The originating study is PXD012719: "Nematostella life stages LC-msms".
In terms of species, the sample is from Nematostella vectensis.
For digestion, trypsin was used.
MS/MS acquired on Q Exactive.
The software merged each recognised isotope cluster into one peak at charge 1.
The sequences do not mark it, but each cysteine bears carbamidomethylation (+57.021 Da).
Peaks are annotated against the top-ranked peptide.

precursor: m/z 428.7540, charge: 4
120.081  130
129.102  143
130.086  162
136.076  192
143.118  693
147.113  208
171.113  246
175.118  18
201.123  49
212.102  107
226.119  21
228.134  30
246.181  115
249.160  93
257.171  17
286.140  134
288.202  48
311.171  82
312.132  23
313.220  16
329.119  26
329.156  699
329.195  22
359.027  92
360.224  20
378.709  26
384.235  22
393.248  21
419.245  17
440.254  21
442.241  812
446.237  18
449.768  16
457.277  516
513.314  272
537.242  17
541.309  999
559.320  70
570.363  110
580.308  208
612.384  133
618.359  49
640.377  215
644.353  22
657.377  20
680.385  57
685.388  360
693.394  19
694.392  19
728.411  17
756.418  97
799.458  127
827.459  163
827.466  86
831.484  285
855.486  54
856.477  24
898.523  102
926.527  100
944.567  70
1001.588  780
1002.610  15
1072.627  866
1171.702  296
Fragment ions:
| m/z | ion |
|---|---|
| 147.113 | y1 |
| 246.181 | y2 |
| 393.248 | y3 |
| 618.359 | y5 |
| 831.484 | y7 |
| 944.567 | y8 |
| 1001.588 | y9 |
| 1072.627 | y10 |
| 1171.702 | y11 |
| 329.156 | b3 |
| 442.241 | b4 |
| 541.309 | b5 |
| 640.377 | b6 |
| 129.102 | y1-H2O |
| 130.086 | y1-NH3 |
| 312.132 | b3-NH3 |
| 694.392 | b7-NH3 |
| 513.314 | a5 |
| 612.384 | a6 |
| 143.118 | int. VA-CO |
| 171.113 | int. VA |
| 226.119 | int. PQ |
| 228.134 | int. VAG |
| 286.140 | int. GDI |
| 384.235 | int. GIGR |
| 120.081 | Imm-F |
Shortlist: {"RGDIVVAGIGRPQFVK": "firm"}
PTMs: none | Chemical formula: C77H130N24O20 | Calculated mass: 1710.9893 Da | Mass error: -1.4 ppm | Matched intensity: 71% | Bond coverage: 11 of 15 | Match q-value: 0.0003 | Organism: Nematostella vectensis | Measured neutral mass: 1710.987 Da | Residues whose order the peaks leave open: R1-D3, G10-R11, P12-Q13